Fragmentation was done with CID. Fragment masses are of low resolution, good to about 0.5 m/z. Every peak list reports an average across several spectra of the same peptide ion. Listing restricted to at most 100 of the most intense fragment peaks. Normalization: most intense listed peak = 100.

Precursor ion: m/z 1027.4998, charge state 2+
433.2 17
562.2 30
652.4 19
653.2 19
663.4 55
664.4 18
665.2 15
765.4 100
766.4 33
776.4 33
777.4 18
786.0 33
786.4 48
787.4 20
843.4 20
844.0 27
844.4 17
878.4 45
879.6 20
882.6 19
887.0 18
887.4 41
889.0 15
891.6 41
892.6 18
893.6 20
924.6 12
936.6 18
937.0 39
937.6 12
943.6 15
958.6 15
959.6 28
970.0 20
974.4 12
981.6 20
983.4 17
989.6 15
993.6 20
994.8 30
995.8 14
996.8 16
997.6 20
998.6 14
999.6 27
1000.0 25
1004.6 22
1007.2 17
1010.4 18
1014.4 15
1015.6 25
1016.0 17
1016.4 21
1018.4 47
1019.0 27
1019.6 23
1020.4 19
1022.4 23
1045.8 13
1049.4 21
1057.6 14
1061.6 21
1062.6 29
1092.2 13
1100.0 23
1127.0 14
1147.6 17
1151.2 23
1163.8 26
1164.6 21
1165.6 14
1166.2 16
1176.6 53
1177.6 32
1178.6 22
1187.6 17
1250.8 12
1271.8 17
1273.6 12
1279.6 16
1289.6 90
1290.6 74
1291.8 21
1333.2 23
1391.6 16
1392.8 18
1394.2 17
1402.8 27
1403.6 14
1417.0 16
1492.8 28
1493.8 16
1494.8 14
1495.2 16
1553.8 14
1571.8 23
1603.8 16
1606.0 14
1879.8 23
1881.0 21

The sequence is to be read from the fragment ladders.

Precursor record: m/z 1027.4998 | charge 2+ | neutral mass 2052.985 Da.

y series from the C-terminal end, starting value H2O + H+ (19.018):
y? 433.2: +414.2 = a gap that this step does not resolve
y? 562.2: +129.0 = E
y? 663.4: +101.2 = T
y? 776.4: +113.0 = L/I
y? 891.6: +115.2 = D
y? 1004.6: +113.0 = L/I
y? 1061.6: +57.0 = G
y? 1176.6: +115.0 = D
y? 1289.6: +113.0 = L/I
y? 1402.8: +113.2 = L/I
Interval from the last y ion to the full peptide (MH+): 651.2 = a gap that this step does not resolve

b ladder, read from the N-terminal end, beginning with a proton (1.007):
b? 652.4: +651.4 = a gap that this step does not resolve
b? 765.4: +113.0 = L/I
b? 878.4: +113.0 = L/I
b? 993.6: +115.2 = D
b? 1163.8: +170.2 = tentatively A + V, or G + L/I, order unknown
b? 1391.6: +227.8 = tentatively D + L/I, or E + V, or M + P, or N + N, order unknown
b? 1492.8: +101.2 = T
b? 1879.8: +387.0 = a gap that this step does not resolve
MH+ less water exceeds the last b ion by 156.2, corresponding to R

The complement of y 433.2 lies 258.0 from b 1879.8: perhaps E + E

That gives {651.4}LLDGLDLTE{258.0}R; these steps do not settle the rest. Each L may be isoleucine.

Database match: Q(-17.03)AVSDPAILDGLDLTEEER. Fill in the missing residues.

651.4 = Q(-17.03)AVSDPA (calculated 651.286)
258.0 = EE (calculated 258.085)
Peptide mass: 2052.985 Da (calculated).

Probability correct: 99%
Explained peaks:
  765.4 b8+
  1289.6 y11+
  1290.6 y11+ isotope
  663.4 y5+
  1176.6 y10+
  786.4 y14++
  1018.4 prec-H2O++
  878.4 b9+
  887.4 y16++
  891.6 y7+
  766.4 b8+ isotope
  776.4 y6+
  1177.6 y10+ isotope
  562.2 y4+
  1492.8 b15+
  1402.8 y12+
  1163.8 b12+
  1879.8 b18+
  1004.6 y8+
  1881.0 b18+ isotope
  1061.6 y9+
  993.6 b10+
  879.6 b9+ isotope
  652.4 b7+
  892.6 y7+ isotope
  777.4 y6+ isotope
  664.4 y5+ isotope
  936.6 y17++
  433.2 y3+
  1493.8 b15+ isotope
  1603.8 b16-H2O+
  1391.6 b14+
  1553.8 y14-NH3+